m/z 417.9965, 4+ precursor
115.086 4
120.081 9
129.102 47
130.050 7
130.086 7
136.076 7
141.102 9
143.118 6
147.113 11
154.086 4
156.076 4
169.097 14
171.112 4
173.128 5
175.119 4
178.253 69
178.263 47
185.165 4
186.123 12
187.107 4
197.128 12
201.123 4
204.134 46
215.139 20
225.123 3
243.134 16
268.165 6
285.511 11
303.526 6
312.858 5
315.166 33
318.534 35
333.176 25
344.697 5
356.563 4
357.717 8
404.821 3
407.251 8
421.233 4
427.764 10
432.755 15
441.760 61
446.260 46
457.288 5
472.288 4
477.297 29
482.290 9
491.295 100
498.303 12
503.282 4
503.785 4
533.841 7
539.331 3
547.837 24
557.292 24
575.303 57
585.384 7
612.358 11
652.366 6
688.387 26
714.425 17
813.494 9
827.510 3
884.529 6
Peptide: RATKKEPAVLELEGK
Probability: 0.99
Not ruled out: -
PTMs: none
Elemental formula: C73H129N21O23
Error: -0.1 ppm
Backbone bonds with an ion: 10 of 14
Organism: Homo sapiens
Neutral mass: 1667.957 Da
Residues the ladder does not order: R1-K4, P7-A8
Fragment ions: 129.102 = y1-H2O, 130.086 = y1-NH3, 141.102 = internal PA-CO, 143.118 = internal AV-CO, 147.113 = y1, 169.097 = internal PA, 171.112 = internal AV, 186.123 = y2-H2O, 187.107 = y2-NH3, 204.134 = y2, 215.139 = internal LE-CO, 225.123 = internal LE-H2O, 243.134 = internal LE, 268.165 = internal PAV, 315.166 = y3-H2O, 333.176 = y3, 344.697 = y6++, 357.717 = b6++, 421.233 = y8-NH3++, 432.755 = b8-H2O++, 441.760 = b8++, 446.260 = y4, 457.288 = b4, 482.290 = b9-H2O++, 491.295 = b9++, 547.837 = b10++, 557.292 = y5-H2O, 575.303 = y5, 585.384 = b5, 612.358 = b11++, 688.387 = y6, 714.425 = b6

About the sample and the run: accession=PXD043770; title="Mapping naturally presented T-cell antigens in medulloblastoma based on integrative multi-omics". Sampled organism(s): Homo sapiens. Recorded for this sample: material: brain tumor tissue; clinical group: medulloblastoma; extract: HLA class II immunoprecipitation (Tü39 and L243). Which protease was used? None; the peptides were measured undigested. The peptide ions were fragmented by HCD; the mass spectrometer was Orbitrap Fusion Lumos.